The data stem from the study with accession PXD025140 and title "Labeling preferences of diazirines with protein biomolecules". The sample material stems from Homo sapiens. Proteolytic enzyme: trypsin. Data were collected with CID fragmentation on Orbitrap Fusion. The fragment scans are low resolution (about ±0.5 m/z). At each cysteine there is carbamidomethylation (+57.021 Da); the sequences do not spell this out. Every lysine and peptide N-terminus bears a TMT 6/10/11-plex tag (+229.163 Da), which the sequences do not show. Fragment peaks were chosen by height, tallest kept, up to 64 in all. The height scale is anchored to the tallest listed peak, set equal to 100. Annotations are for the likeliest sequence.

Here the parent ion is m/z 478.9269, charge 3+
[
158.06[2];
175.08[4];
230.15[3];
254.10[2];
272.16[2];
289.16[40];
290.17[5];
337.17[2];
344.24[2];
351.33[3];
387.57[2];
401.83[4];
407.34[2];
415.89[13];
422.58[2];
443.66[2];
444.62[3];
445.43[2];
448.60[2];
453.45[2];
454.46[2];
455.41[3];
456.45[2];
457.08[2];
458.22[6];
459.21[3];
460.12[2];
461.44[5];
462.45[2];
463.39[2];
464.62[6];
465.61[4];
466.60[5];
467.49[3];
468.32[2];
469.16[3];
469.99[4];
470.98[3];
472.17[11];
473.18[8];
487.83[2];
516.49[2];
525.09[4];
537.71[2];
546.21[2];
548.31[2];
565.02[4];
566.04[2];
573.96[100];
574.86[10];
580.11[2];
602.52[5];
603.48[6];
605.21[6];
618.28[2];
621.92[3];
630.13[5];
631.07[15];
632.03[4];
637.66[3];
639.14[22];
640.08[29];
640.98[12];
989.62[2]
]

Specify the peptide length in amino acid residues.
Residues: 10.

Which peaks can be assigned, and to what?
175.08 y1 | 289.16 y3 | 351.33 b2++ | 415.89 b3++ | 487.83 b5++ | 516.49 b6++ | 546.21 y9++ | 573.96 b7++ | 602.52 b8++ | 605.21 y7 | 631.07 b9++

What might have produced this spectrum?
{"NKEGSGDGGR": "firm, 99%"}

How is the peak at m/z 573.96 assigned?
m/z 573.96 is assigned as b7++, that is, the first 7 residues (NKEGSGD), charge 2+.

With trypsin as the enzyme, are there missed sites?
Uncut after K2; total 1.

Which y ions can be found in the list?
y1, y3, y7 and y9.